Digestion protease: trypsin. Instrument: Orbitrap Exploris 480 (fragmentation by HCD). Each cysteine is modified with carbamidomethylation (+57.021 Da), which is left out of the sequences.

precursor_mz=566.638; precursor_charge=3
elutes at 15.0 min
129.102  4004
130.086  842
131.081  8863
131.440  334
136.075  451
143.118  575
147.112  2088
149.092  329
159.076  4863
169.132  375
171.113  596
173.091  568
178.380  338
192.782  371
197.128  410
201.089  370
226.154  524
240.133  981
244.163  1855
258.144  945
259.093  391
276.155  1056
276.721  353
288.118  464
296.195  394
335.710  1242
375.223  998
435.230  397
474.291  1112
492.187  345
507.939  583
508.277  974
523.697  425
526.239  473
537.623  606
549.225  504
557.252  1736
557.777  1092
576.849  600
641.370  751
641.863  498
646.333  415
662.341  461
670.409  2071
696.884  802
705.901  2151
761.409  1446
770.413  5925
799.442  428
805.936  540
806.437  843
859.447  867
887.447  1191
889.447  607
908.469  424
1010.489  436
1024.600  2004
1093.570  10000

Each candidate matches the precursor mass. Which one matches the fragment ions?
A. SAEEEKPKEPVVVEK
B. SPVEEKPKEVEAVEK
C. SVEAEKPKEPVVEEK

Answer: A

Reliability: near certain, 99%
Explained peaks: {"y1": 147.112, "y2": 276.155, "y3": 375.223, "y4": 474.291, "y6": 670.409, "y6^2+": 335.710, "y7": 799.442, "y9": 1024.600, "y10^2+": 576.849, "y11^2+": 641.370, "y12^2+": 705.901, "y13^2+": 770.413, "y14^2+": 805.936, "y14^3+": 537.623, "b2": 159.076, "b3": 288.118, "b12^2+": 662.341, "y1-18": 129.102, "y1-17": 130.086, "y2-18": 258.144, "y12-18^2+": 696.884, "y13-18^2+": 761.409, "a2": 131.081, "int PV-28": 169.132, "int PV": 197.128, "int KP": 226.154, "int EE": 259.093, "int PVV": 296.195, "y14^2+ isotope": 806.437}